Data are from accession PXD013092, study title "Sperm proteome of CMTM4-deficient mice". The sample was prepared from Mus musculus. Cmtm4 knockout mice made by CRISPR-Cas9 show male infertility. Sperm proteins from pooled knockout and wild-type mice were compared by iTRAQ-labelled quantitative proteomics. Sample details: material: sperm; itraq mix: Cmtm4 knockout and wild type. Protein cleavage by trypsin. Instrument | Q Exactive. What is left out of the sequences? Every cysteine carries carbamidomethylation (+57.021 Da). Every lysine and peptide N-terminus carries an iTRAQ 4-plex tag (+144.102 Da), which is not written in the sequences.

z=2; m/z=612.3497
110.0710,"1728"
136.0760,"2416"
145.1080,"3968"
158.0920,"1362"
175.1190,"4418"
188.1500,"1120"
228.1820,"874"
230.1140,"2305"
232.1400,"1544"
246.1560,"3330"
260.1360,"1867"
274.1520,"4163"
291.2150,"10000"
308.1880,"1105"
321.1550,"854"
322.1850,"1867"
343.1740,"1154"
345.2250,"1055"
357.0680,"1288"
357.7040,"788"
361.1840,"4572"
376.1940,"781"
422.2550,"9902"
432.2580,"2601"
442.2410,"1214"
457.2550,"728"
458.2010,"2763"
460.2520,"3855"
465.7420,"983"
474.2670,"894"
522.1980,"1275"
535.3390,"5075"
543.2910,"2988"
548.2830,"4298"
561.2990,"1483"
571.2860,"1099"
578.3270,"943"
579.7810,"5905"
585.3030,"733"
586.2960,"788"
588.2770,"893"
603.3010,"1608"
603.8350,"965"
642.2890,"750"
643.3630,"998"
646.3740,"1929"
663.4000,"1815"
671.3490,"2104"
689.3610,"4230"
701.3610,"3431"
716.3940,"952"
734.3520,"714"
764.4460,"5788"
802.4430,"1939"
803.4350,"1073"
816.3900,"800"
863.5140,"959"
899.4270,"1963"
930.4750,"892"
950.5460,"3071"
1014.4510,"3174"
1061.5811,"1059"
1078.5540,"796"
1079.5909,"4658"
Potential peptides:
#1 ESVTQIMK 0.99
Modified residues: only the fixed ones
Molecular formula: C47[13C]6H94N12[15N]2O16S
Precursor error: +1.1 ppm
Protein's organism: Mus musculus
Neutral mass: 1222.685 Da
Order not fixed by the main ion series: none
Assigned peaks: y1 291.2150 | y2 422.2550 | y3 535.3390 | y4 663.4000 | y5 764.4460 | y6 863.5140 | y6 2+ 432.2580 | y7 950.5460 | b1 274.1520 | b2 361.1840 | b3 460.2520 | b4 561.2990 | b5 689.3610 | b6 802.4430 | y4-NH3 646.3740 | b2-H2O 343.1740 | b3-H2O 442.2410 | b4-H2O 543.2910 | b5-H2O 671.3490 | a1 246.1560 | prec-NH3 2+ 603.8350 | int. TQ 230.1140 | tag ion 145.1080